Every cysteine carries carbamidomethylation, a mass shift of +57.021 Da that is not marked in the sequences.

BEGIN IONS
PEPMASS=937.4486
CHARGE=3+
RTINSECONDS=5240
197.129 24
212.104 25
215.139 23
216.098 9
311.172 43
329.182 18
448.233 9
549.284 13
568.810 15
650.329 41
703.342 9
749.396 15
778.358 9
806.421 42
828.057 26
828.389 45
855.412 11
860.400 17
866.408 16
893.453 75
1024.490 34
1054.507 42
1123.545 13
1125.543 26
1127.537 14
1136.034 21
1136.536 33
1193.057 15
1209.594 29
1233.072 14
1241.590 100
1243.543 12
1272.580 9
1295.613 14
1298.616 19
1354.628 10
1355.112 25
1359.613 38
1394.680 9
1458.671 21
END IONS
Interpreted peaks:
| m/z | ion |
|---|---|
| 448.233 | y(3)+ +CLR |
| 549.284 | y(4)+ +T |
| 650.329 | y(5)+ +T |
| 749.396 | y(6)+ +V |
| 806.421 | y(7)+ +G |
| 893.453 | y(8)+ +S |
| 1024.490 | y(9)+ +M |
| 1125.543 | y(10)+ +T |
| 1272.580 | y(11)+ +M(ox) |
| 1359.613 | y(12)+ +S |
| 1458.671 | y(13)+ +V |
| 1054.507 | y(19)++ |
| 1136.034 | y(20)++ +Y |
| 1193.057 | y(21)++ +N |
| 1241.590 | y(22)++ +P |
| 828.057 | y(22)+++ |
| 1298.616 | y(23)++ +N |
| 215.139 | b(2)+ +LT |
| 329.182 | b(3)+ +N |
| 703.342 | b(6)+ +PNY |
| 1295.613 | y(12)-CH4SO+ |
| 1394.680 | y(13)-CH4SO+ |
| 1233.072 | y(22)-NH3++ |
| 197.129 | b(2)-H2O+ |
| 311.172 | b(3)-H2O+ |
| 212.104 | internal NP |
| 216.098 | internal TN |
| 828.389 | y(22)+++ iso1 |
| 1136.536 | y(20)++ iso1 |
Proposed peptides:
- LTNPNYGDLNHLVSM(ox)TMSGVTTCLR 0.99
Elemental formula: C117H192N34O40S3
Theoretical neutral mass: 2809.3197 Da
Mass error: +1.5 ppm
Share of listed intensity explained: 83%
Order not shown by the fragments: L1-T2, G7-L12, C23-R25

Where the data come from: Species in the dataset: Caenorhabditis briggsae and Pristionchus pacificus. Sample conditions: material: whole animals (gravid adults); genotype: wild type; treatment: IgG control (rabbit IgG); time: adult; extract: immunoprecipitation. The peptides result from digestion with trypsin. Instrument used: Q Exactive Plus. Fragmentation used: HCD.